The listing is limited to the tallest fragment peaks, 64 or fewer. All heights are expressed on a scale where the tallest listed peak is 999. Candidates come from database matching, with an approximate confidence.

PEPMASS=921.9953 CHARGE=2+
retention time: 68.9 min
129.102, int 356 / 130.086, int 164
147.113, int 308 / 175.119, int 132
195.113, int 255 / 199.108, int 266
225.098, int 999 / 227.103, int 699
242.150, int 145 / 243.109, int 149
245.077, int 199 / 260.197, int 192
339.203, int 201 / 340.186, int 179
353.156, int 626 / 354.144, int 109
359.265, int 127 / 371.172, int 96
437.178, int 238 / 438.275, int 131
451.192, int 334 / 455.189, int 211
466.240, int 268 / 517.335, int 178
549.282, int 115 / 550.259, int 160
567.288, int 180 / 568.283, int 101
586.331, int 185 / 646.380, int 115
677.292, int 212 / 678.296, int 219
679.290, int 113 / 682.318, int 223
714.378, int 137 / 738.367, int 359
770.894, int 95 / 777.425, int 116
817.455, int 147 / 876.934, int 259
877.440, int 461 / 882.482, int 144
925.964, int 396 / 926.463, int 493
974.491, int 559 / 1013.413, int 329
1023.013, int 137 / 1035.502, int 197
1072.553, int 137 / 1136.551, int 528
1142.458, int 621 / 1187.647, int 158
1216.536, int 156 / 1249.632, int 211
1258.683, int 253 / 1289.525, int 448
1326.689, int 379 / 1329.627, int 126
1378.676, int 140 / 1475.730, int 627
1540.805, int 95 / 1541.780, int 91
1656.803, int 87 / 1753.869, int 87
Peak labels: y1 +K at 147.113 | y3 +LV at 359.265 | y7 at 817.455 | y10 +ELQ at 1187.647 | y11 +A at 1258.683 | b2 +QN at 243.109 | y1-18 at 129.102 | y1-17 at 130.086 | b2-18 at 225.098 | b3-18 at 353.156 | b3-17 at 354.144 | b4-17 at 455.189 | b5-18 at 567.288
Shortlist:
1. QNQTLAELQNNMVLVK, 0.90
PTMs: none | Calculated mass: 1841.9669 Da | Bonds covered: 6 of 15 | Source protein: Kinesin-like protein KIF20A (Kif20a, P97329) | Location: 783-798 | Species: Mus musculus | Stretches of unproven order: Q1-N2, Q3-L5, E7-Q9, N10-V13, L14-V15
Likely interfering peptide: SHQLTDSEDEFPEITEEMEKEIK (3+, m/z 922.09): y2 at 260.197 | b4 at 466.240 | y4 at 517.335 | y5 at 646.380 | b6 at 682.318 | b9 at 1013.413 | y8 at 1035.502 | y9 at 1136.551 | b10 at 1142.458 | y10 at 1249.632 | b11 at 1289.525 | y11 at 1378.676 | y12 at 1475.730

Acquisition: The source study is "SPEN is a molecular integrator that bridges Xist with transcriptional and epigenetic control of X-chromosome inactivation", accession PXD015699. This one is from Mus musculus. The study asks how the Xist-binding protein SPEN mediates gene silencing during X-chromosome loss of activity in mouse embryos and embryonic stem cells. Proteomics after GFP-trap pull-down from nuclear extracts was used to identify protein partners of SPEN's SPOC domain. Digest: trypsin. Acquisition details: instrument Q Exactive HF-X, fragmentation HCD.